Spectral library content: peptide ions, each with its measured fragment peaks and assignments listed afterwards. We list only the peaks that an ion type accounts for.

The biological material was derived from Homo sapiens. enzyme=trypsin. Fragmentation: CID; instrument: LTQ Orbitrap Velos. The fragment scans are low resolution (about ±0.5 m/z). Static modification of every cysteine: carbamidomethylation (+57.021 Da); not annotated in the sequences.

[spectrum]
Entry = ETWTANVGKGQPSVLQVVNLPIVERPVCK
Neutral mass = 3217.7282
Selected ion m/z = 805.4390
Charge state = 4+
MZ Height Ion
606.1 80 y10++
663.1 131 y11++
683.3 942 y18+++
712.6 658 y12++
762.1 650 y13++
826.2 496 y14++
839.8 176 y23+++ or b16-H2O++
877.7 343 y24+++
882.7 562 y15++
898.6 142 b17++
901.5 307 y25+++
932.4 143 y16++
935.2 343 y26+++
975.6 89 y17++
1024.4 999 y18++
1097.7 104 y9
1098.7 81 y9 isotope
1154.6 177 b11-H2O
1172.7 154 b11
1173.5 93 b11 isotope
Estimated probability: 99%